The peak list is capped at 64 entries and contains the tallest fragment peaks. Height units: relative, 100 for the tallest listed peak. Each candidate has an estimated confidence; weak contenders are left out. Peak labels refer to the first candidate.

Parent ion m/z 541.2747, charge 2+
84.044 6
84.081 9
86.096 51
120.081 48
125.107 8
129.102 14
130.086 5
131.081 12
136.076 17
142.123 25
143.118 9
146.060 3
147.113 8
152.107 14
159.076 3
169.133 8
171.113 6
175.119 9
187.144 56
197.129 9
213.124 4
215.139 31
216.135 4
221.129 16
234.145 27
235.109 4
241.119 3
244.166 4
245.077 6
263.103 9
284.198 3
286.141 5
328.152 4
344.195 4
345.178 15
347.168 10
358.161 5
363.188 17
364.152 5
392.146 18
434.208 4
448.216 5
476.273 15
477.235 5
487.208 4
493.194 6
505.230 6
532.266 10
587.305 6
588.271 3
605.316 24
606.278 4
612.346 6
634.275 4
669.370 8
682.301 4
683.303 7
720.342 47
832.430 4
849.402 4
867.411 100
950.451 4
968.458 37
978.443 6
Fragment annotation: 147.113 y(1) +K, 234.145 y(2) +S, 363.188 y(3) +Q(deam), 476.273 y(4) +I, 605.316 y(5) +E, 720.342 y(6) +D, 867.411 y(7) +F, 434.208 y(7) 2+, 968.458 y(8) +T, 215.139 b(2) +LT, 477.235 b(4) +FD, 606.278 b(5) +E, 129.102 y(1)-H2O, 130.086 y(1)-NH3, 216.135 y(2)-H2O, 345.178 y(3)-H2O, 587.305 y(5)-H2O, 849.402 y(7)-H2O, 950.451 y(8)-H2O, 197.129 b(2)-H2O, 344.195 b(3)-H2O, 588.271 b(5)-H2O, 187.144 a(2), 532.266 parent-H2O 2+, 235.109 int FD-CO, 245.077 int DE, 263.103 int FD, 358.161 int DEI, 364.152 int TFD, 392.146 int FDE, 493.194 int TFDE, 505.230 int FDEI, 84.044 immonium E-H2O, 84.081 immonium K-NH3, 86.096 immonium L/I, 120.081 immonium F
Proposed peptide: LTFDEIQ(deam)SK [high, 99%]
PTMs: deamidation on Q7; Matched intensity: 75%; Bond coverage: 8 of 8; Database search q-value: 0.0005; Measured neutral mass: 1080.535 Da

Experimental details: Sampled organism(s): Lathyrus oleraceus. Recorded for this sample: material: chloroplast membrane fraction; extract: sucrose gradient membrane fraction, in-gel tryptic digest. Enzymatic digestion was performed using trypsin. Which instrument? Orbitrap Eclipse.